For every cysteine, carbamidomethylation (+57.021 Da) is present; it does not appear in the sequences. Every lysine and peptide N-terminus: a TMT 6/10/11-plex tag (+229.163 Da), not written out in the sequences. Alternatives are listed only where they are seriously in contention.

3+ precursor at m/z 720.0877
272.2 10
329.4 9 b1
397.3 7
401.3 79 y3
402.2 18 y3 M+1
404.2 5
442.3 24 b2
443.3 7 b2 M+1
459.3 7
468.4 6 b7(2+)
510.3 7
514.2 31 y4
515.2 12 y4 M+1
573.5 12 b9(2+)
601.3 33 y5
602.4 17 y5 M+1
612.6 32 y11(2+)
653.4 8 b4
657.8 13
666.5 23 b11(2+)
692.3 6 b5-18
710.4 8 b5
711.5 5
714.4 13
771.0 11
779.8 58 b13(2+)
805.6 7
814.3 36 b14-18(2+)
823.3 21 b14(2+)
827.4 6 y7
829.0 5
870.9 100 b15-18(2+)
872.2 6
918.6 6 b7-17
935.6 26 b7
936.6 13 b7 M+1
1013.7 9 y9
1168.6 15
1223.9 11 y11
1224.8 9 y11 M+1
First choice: VLPNGPQPLGELLSIPER
Certainty: 99%
Other contenders: none
PTMs: only the fixed ones | Molecular formula: C95[13C]4H165N24[15N]O28 | Error: +2.4 ppm | Matched intensity: 85% | Backbone bonds with an ion: 10 of 17 | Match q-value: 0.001 | Source protein: Auxin transport protein BIG (PAPYR_8637, A0ABQ8UET3) | Order not shown by the fragments: P3-N4, P6-Q7, P8-L9, G10-E11, P16-R18

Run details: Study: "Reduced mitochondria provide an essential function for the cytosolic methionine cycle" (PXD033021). Sample: Paratrimastix pyriformis. Experimental condition: material: cells; tmt channels: differential centrifugation subcellular fractions (LOPIT). The proteins underwent trypsin digestion. How were the spectra acquired? On Orbitrap Fusion, using CID. The fragment scans are low resolution (about ±0.5 m/z).